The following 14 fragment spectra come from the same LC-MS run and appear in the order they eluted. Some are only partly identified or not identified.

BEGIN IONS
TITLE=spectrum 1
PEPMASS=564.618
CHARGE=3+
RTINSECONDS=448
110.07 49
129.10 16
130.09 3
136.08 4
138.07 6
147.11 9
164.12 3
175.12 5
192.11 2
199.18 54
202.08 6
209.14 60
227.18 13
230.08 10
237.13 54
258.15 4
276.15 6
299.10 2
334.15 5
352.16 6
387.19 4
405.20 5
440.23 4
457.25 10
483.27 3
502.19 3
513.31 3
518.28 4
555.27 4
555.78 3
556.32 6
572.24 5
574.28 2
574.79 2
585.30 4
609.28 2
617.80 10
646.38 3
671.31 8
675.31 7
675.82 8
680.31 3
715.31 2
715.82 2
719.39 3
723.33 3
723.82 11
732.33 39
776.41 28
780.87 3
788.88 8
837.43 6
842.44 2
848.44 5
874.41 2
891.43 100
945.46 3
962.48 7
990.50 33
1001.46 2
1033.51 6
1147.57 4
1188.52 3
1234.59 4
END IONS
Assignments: 147.11 = y1, 276.15 = y2, 405.20 = y3, 518.28 = y4, 646.38 = y5, 848.44 = y7, 962.48 = y8, 1033.51 = y9, 1147.57 = y10, 574.28 = y10^2, 1234.59 = y11, 617.80 = y11^2, 675.31 = y12^2, 732.33 = y13^2, 788.88 = y14^2, 227.18 = b2, 129.10 = y1-H2O, 130.09 = y1-NH3, 258.15 = y2-H2O, 387.19 = y3-H2O, 945.46 = y8-NH3, 609.28 = y11-NH3^2, 723.33 = y13-H2O^2, 723.82 = y13-NH3^2, 199.18 = a2, 574.79 = y10^2 isotope, 675.82 = y12^2 isotope
Plausible peptides:
* LINDSNANSDKIEEK picked at isotope +2 [0.99]
Modified residues: none
Calculated mass: 1688.8217 Da
Intensity explained: 35%
Bonds covered: 13 of 14
Residues whose order the peaks leave open: S9-D10

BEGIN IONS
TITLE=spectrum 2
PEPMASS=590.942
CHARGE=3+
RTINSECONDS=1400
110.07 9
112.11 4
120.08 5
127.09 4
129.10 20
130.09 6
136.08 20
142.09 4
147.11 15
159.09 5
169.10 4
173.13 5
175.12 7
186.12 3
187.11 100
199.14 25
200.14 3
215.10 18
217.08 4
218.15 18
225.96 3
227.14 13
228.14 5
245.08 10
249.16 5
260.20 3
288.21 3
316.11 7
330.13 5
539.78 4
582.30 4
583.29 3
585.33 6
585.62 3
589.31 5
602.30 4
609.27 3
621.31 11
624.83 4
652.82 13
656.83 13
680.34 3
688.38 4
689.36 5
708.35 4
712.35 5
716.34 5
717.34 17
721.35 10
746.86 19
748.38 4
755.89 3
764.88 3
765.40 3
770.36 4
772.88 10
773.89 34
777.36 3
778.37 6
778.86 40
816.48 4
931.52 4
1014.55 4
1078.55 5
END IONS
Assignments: 147.11 = y1, 218.15 = y2, 589.31 = y5, 688.38 = y6, 816.48 = y7, 931.52 = y8, 1078.55 = y9, 539.78 = y9^2, 621.31 = y10^2, 656.83 = y11^2, 721.35 = y12^2, 778.86 = y13^2, 215.10 = b2, 330.13 = b3, 129.10 = y1-H2O, 130.09 = y1-NH3, 200.14 = y2-H2O, 1014.55 = y9-CH4SO, 712.35 = y12-H2O^2, 746.86 = y13-CH4SO^2, 770.36 = y13-NH3^2, 187.11 = a2, 217.08 = DE-CO internal, 245.08 = DE internal, 316.11 = DEA internal, 136.08 = Imm-Y
Plausible peptides:
* DVDEAYM(ox)N(deam)KVELEAK [0.98]
Modified residues: oxidation on M7 and deamidation on N8
Calculated mass: 1769.8029 Da
Intensity explained: 59%
Bonds covered: 11 of 14
Residues whose order the peaks leave open: D1-V2, E11-E13

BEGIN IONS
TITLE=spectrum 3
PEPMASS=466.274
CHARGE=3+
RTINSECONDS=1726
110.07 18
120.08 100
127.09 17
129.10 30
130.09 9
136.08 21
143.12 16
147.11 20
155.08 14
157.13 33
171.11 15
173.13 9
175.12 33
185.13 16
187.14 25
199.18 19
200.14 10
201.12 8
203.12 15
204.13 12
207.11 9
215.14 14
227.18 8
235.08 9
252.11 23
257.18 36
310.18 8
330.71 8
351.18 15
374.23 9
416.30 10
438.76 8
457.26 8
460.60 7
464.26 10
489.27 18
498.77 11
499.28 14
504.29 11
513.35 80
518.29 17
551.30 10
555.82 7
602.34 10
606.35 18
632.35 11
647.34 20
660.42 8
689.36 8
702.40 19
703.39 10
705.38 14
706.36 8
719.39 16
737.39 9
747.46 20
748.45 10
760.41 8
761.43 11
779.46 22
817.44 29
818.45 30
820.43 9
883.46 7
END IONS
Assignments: 175.12 = y1, 416.30 = y3, 513.35 = y4, 257.18 = y4^2, 660.42 = y5, 330.71 = y5^2, 747.46 = y6, 374.23 = y6^2, 252.11 = b2, 351.18 = b3, 464.26 = b4, 551.30 = b5, 737.39 = b7, 200.14 = y3-NH3^2, 235.08 = b2-NH3, 632.35 = b6-H2O, 719.39 = b7-H2O, 460.60 = prec-NH3^3, 173.13 = LS-CO internal, 201.12 = LS internal, 110.07 = Imm-H, 120.08 = Imm-F
Plausible peptides:
* NHVLSVSFPIKR [0.99]
Modified residues: none
Calculated mass: 1395.7987 Da
Intensity explained: 42%
Bonds covered: 9 of 11
Residues whose order the peaks leave open: N1-H2, I10-K11

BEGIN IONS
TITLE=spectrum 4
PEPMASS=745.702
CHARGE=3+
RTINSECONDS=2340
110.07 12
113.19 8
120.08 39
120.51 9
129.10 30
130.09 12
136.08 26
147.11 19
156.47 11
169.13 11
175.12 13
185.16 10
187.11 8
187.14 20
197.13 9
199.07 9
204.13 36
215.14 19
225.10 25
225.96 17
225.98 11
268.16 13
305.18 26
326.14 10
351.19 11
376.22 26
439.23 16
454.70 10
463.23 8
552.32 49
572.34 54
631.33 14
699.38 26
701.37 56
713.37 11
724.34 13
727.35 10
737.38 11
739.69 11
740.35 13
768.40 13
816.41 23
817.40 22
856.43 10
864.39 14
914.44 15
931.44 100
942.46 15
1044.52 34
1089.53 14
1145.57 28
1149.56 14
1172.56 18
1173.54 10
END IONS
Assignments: 147.11 = y1, 204.13 = y2, 305.18 = y3, 376.22 = y4, 572.34 = y6, 816.41 = y8, 931.44 = y9, 1044.52 = y10, 1145.57 = y11, 225.10 = b2, 326.14 = b3, 439.23 = b4, 552.32 = b5, 699.38 = b6, 1089.53 = b10, 129.10 = y1-H2O, 130.09 = y1-NH3, 187.11 = y2-NH3, 768.40 = b7-H2O, 942.46 = b9-H2O, 1172.56 = b11-H2O, 739.69 = prec-NH3^3, 169.13 = PV-CO internal, 187.14 = TL-CO internal, 197.13 = PV internal, 215.14 = TL internal, 268.16 = PVA internal, 110.07 = Imm-H, 120.08 = Imm-F
Plausible peptides:
* SHTLIFSSSETLDDEPVATGK picked at isotope +1 [0.99]
Modified residues: none
Calculated mass: 2233.0750 Da
Intensity explained: 67%
Bonds covered: 14 of 20
Residues whose order the peaks leave open: S1-H2, S7-E10, D14-E15, P16-V17

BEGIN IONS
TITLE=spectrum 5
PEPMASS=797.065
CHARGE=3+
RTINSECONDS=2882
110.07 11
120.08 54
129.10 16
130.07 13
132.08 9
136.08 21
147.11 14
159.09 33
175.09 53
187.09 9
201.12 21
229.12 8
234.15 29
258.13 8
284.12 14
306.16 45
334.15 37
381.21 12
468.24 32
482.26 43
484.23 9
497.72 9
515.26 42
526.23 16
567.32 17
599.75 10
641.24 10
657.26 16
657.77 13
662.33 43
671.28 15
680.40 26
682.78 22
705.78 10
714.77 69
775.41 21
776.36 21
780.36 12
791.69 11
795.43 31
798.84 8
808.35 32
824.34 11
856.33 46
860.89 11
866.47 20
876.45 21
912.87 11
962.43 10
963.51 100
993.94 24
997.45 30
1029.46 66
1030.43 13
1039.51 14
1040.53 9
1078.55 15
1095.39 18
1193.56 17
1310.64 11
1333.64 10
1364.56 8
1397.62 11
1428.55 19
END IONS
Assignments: 515.26 = y5, 258.13 = y5^2, 662.33 = y6, 775.41 = y7, 876.45 = y8, 1039.51 = y9, 1310.64 = y12, 229.12 = b2, 1333.64 = b13-NH3, 201.12 = a2, 110.07 = Imm-H, 120.08 = Imm-F, 136.08 = Imm-Y
Plausible peptides:
* EVQTINSHAVN(deam)GVYTIFPAGDR [0.85]
Modified residues: deamidation on N11
Calculated mass: 2388.1710 Da
Intensity explained: 20%
Bonds covered: 7 of 21
Residues whose order the peaks leave open: E1-V2, Q3-V10, N11-V13, P18-R22

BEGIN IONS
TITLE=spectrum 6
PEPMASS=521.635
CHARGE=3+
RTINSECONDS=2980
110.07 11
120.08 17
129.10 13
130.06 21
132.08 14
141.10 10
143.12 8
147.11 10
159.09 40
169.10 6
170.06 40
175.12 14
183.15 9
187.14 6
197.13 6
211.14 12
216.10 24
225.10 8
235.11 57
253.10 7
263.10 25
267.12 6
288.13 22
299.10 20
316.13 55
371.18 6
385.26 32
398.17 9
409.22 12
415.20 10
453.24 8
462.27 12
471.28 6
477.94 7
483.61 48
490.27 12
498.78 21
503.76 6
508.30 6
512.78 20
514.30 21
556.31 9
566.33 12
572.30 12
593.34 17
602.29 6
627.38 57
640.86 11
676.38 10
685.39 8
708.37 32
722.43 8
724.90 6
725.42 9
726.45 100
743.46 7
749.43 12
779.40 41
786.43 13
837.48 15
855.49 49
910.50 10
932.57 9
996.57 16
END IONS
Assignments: 175.12 = y1, 572.30 = y4, 685.39 = y5, 786.43 = y6, 996.57 = y8, 498.78 = y8^2, 640.86 = y11^2, 676.38 = y12^2, 724.90 = y13^2, 483.61 = y13^3, 211.14 = b2, 566.33 = b6, 722.43 = y6-CH4SO, 932.57 = y8-CH4SO, 490.27 = y8-NH3^2, 183.15 = a2, 110.07 = Imm-H
Plausible peptides:
* LPAGINPLTLHIM(ox)R picked at isotope +1 [0.90]
Modified residues: oxidation on M13
Calculated mass: 1560.8810 Da
Intensity explained: 20%
Bonds covered: 8 of 13
Residues whose order the peaks leave open: G4-N6, P7-L8, H11-M13

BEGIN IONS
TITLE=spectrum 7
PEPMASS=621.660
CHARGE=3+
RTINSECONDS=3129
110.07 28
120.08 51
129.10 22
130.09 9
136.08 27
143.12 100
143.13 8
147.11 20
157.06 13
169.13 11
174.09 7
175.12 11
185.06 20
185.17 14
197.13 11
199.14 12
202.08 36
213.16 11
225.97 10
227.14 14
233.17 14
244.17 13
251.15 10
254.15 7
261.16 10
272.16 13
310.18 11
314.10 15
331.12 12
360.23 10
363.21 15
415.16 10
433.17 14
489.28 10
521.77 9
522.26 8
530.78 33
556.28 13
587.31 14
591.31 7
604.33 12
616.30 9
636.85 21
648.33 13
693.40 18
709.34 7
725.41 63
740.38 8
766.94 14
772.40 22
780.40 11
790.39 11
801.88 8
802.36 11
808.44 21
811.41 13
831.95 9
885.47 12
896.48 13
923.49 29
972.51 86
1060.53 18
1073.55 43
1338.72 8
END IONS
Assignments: 147.11 = y1, 310.18 = y2, 808.44 = y7, 923.49 = y8, 1060.53 = y9, 530.78 = y9^2, 587.31 = y10^2, 636.85 = y11^2, 693.40 = y12^2, 766.94 = y13^2, 202.08 = b2, 331.12 = b3, 1338.72 = b12, 129.10 = y1-H2O, 130.09 = y1-NH3, 521.77 = y9-H2O^2, 522.26 = y9-NH3^2, 185.06 = b2-NH3, 314.10 = b3-NH3, 174.09 = a2, 360.23 = FIV internal, 110.07 = Imm-H, 120.08 = Imm-F, 136.08 = Imm-Y
Plausible peptides:
* SNEFIVIHN(deam)GIITNYK [0.45]
* SNEFIVIHNGIITN(deam)YK [0.40]

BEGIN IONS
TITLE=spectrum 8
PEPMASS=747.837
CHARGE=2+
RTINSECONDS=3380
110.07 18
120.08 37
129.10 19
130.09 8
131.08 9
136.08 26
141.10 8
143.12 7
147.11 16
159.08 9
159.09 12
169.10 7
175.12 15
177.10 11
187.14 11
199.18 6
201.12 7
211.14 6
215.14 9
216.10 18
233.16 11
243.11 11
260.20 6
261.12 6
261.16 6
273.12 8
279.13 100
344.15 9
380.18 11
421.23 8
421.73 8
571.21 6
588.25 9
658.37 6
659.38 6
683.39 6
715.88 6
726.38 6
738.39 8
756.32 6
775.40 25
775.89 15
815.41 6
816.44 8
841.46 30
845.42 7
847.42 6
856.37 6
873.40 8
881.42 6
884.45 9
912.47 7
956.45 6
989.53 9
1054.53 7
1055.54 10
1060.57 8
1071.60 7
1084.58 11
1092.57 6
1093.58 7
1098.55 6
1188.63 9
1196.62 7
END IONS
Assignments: 279.13 = y2, 380.18 = y3, 159.08 = b2, 273.12 = b3, 588.25 = b5, 873.40 = b7, 261.12 = y2-H2O, 571.21 = b5-NH3, 756.32 = b6-H2O, 856.37 = b7-NH3, 131.08 = a2, 344.15 = NQT internal, 136.08 = Imm-Y, 159.09 = Imm-W
Plausible peptides:
* TGNWEWVNQTPY [0.99]
Modified residues: none
Calculated mass: 1493.6575 Da
Intensity explained: 31%
Bonds covered: 6 of 11
Residues whose order the peaks leave open: T1-G2, W4-E5, W6-V7, N8-Q9, P11-Y12

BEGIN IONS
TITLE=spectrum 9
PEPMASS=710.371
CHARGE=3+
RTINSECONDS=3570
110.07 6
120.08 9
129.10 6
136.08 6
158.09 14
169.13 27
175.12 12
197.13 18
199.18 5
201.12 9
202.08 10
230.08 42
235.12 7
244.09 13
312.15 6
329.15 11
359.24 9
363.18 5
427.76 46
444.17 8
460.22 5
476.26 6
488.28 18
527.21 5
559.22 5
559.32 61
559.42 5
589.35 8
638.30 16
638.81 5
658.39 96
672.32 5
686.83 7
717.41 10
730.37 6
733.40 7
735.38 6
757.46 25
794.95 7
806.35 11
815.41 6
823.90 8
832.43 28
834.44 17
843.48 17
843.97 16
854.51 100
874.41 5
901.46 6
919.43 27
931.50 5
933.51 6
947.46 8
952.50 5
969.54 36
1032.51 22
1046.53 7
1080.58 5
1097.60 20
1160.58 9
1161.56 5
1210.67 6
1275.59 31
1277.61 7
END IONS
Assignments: 175.12 = y1, 359.24 = y3, 488.28 = y4, 559.32 = y5, 658.39 = y6, 757.46 = y7, 854.51 = y8, 427.76 = y8^2, 969.54 = y9, 1097.60 = y10, 1210.67 = y11, 794.95 = y14^2, 843.48 = y15^2, 230.08 = b2, 329.15 = b3, 444.17 = b4, 806.35 = b7, 919.43 = b8, 460.22 = b8^2, 1032.51 = b9, 1160.58 = b10, 1275.59 = b11, 638.30 = b11^2, 686.83 = b12^2, 158.09 = y1-NH3, 952.50 = y9-NH3, 476.26 = y9-H2O^2, 1080.58 = y10-NH3, 717.41 = y13-H2O^2, 202.08 = a2, 169.13 = PV-CO internal, 197.13 = PV internal, 235.12 = PH internal, 244.09 = QD internal, 312.15 = VDP internal, 363.18 = PHQ internal, 589.35 = PHQLL internal, 110.07 = Imm-H
Plausible peptides:
* (cam)-GDVDPHQLLQDPVVAEIAR [0.60]
* GD(cam)VDPHQLLQDPVVAEIAR [0.10]

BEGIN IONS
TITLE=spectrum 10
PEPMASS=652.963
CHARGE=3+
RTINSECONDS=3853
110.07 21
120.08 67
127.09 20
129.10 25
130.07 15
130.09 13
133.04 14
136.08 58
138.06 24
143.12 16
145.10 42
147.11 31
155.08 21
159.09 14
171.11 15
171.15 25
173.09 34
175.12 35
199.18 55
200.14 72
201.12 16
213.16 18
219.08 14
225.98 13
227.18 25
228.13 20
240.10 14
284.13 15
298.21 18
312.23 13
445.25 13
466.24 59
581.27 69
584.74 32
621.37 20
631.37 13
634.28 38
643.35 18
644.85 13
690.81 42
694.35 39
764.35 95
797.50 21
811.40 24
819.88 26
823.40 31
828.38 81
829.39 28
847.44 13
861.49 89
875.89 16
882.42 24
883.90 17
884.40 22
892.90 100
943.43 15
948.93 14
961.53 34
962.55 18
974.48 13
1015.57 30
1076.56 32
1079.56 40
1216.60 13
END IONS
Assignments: 175.12 = y1, 466.24 = y4, 581.27 = y5, 694.35 = y6, 584.74 = y9^2, 634.28 = y10^2, 690.81 = y11^2, 764.35 = y12^2, 828.38 = y13^2, 892.90 = y14^2, 943.43 = y15^2, 173.09 = b2, 819.88 = y13-NH3^2, 883.90 = y14-H2O^2, 155.08 = b2-H2O, 284.13 = b3-H2O, 145.10 = a2, 213.16 = LV internal, 120.08 = Imm-F, 133.04 = Imm-C(cam), 136.08 = Imm-Y, 884.40 = y14-H2O^2 isotope
Plausible peptides:
* ATEQFLVYC(cam)EIDSFGR + a sodium ion in place of a proton (+21.982 Da) (site open) [0.90]

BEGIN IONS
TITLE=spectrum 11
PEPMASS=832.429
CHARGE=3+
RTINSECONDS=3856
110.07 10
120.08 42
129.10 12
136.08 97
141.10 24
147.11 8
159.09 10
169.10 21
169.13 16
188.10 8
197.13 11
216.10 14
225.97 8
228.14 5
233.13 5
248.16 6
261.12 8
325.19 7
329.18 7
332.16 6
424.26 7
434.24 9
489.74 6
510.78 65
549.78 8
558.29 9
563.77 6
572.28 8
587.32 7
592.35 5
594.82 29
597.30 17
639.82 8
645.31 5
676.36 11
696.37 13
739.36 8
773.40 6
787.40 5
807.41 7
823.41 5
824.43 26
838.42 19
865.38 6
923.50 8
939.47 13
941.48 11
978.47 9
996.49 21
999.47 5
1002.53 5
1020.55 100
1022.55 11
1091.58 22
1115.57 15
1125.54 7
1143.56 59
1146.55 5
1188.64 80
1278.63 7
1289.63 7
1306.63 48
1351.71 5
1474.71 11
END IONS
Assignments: 147.11 = y1, 248.16 = y2, 434.24 = y3, 597.30 = y4, 696.37 = y5, 824.43 = y6, 923.50 = y7, 1020.55 = y8, 510.78 = y8^2, 1091.58 = y9, 1188.64 = y10, 594.82 = y10^2, 1351.71 = y11, 676.36 = y11^2, 216.10 = b2, 329.18 = b3, 739.36 = b6, 838.42 = b7, 939.47 = b8, 996.49 = b9, 1143.56 = b10, 572.28 = b10^2, 1306.63 = b11, 1474.71 = b13, 129.10 = y1-H2O, 807.41 = y6-NH3, 1002.53 = y8-H2O, 424.26 = b4-H2O, 978.47 = b9-H2O, 489.74 = b9-H2O^2, 1125.54 = b10-H2O, 563.77 = b10-NH3^2, 188.10 = a2, 1115.57 = a10, 1278.63 = a11, 141.10 = PA-CO internal, 169.10 = PA internal, 169.13 = PV-CO internal, 197.13 = PV internal, 228.14 = VQ internal, 233.13 = YP-CO internal, 261.12 = YP internal, 325.19 = PVQ internal, 332.16 = YPA internal, 587.32 = PVQVY internal, 592.35 = PAPVQV internal, 773.40 = PVQVYW internal, 110.07 = Imm-H, 120.08 = Imm-F, 136.08 = Imm-Y, 159.09 = Imm-W
Plausible peptides:
* NTLIC(cam)HVTGFYPAPVQVYWTK picked at isotope +1 [0.99]
Modified residues: carbamidomethylation on C5
Calculated mass: 2493.2515 Da
Intensity explained: 91%
Bonds covered: 17 of 20
Residues whose order the peaks leave open: N1-T2, I4-H6

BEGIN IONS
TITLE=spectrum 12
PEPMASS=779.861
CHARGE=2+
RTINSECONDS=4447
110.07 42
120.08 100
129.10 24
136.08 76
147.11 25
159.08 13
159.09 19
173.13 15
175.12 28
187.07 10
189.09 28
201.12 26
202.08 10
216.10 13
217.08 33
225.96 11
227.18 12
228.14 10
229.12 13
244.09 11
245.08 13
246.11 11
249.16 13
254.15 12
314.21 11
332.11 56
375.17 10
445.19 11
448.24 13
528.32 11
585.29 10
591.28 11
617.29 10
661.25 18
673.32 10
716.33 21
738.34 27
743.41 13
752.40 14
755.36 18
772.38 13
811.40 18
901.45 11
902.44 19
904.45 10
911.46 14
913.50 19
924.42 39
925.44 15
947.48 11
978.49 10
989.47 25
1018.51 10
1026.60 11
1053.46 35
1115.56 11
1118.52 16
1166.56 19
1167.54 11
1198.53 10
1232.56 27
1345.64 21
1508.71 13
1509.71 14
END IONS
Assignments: 175.12 = y1, 591.28 = y5, 738.34 = y6, 924.42 = y7, 1053.46 = y8, 1166.56 = y9, 159.08 = b2, 246.11 = b3, 375.17 = b4-H2O, 617.29 = b6-H2O, 120.08 = Imm-F, 159.09 = Imm-W
Plausible peptides:
* SASFLEWFSEEAR [0.99]
Modified residues: none
Calculated mass: 1557.7100 Da
Intensity explained: 26%
Bonds covered: 8 of 12
Residues whose order the peaks leave open: S1-A2, S9-A12

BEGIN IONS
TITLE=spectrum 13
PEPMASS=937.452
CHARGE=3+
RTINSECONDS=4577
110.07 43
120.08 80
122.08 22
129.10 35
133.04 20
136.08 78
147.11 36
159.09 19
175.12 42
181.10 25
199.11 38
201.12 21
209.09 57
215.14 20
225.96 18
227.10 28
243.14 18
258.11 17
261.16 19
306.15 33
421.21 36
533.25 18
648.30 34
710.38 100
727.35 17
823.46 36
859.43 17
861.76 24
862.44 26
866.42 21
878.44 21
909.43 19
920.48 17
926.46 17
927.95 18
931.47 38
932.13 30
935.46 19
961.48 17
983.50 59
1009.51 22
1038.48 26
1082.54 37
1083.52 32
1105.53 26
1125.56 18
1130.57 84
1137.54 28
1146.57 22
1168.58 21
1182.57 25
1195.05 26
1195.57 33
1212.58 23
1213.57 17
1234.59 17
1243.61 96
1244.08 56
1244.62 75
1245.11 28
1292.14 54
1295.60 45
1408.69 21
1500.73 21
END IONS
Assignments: 147.11 = y1, 710.38 = y6, 823.46 = y7, 983.50 = y8, 1130.57 = y9, 1500.73 = y12, 1195.05 = y20^2, 1243.61 = y21^2, 1292.14 = y22^2, 861.76 = y22^3, 227.10 = b2, 421.21 = b4, 129.10 = y1-H2O, 1137.54 = y19-H2O^2, 1234.59 = y21-H2O^2, 209.09 = b2-H2O, 306.15 = b3-H2O, 199.11 = a2, 201.12 = SI internal, 215.14 = IE-CO internal, 243.14 = IE internal, 258.11 = EQ internal, 261.16 = LF internal, 110.07 = Imm-H, 120.08 = Imm-F, 133.04 = Imm-C(cam), 136.08 = Imm-Y
Plausible peptides:
* EPPPPEPDYSSIEQLFC(cam)LPVTEHK picked at isotope +1 [0.90]
Modified residues: carbamidomethylation on C17
Calculated mass: 2808.3316 Da
Intensity explained: 53%
Bonds covered: 9 of 23
Residues whose order the peaks leave open: E1-P2, P5-I12, E13-L15, P19-H23

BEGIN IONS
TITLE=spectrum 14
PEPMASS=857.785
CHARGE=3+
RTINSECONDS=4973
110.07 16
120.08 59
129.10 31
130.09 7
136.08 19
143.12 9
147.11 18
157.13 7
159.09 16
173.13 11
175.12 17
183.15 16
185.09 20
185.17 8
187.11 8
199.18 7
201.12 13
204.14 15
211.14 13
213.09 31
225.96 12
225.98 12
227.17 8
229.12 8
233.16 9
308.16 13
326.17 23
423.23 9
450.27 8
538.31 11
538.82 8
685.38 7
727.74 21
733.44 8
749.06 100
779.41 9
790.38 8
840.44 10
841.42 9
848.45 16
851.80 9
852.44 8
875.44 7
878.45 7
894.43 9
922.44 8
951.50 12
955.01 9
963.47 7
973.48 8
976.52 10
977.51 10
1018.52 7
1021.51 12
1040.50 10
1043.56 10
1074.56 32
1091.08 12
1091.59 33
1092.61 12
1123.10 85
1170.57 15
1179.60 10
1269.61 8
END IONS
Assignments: 147.11 = y1, 204.14 = y2, 733.44 = y7, 848.45 = y8, 538.31 = y10^2, 955.01 = y17^2, 1074.56 = y20^2, 1123.10 = y21^2, 749.06 = y21^3, 213.09 = b2, 326.17 = b3, 423.23 = b4, 129.10 = y1-H2O, 130.09 = y1-NH3, 187.11 = y2-NH3, 308.16 = b3-H2O, 185.09 = a2, 450.27 = PPAAI internal, 120.08 = Imm-F
Plausible peptides:
* DPLPPAAISEIFEDVKDM(ox)GVLIGK picked at isotope +1 [0.90]
Modified residues: oxidation on M18
Calculated mass: 2569.3349 Da
Intensity explained: 50%
Bonds covered: 9 of 23
Residues whose order the peaks leave open: D1-P2, P5-A7, I8-D14, V15-K16, M18-I22

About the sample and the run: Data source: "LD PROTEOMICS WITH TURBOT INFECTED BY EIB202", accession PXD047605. Source species: Scophthalmus maximus. Experimental condition: material: liver lipid droplets; time: 48 hours post-injection; treatment: PBS injection (control). Proteolysis was carried out with trypsin. The mass spectrometer used was Q Exactive HF, with HCD as the fragmentation method.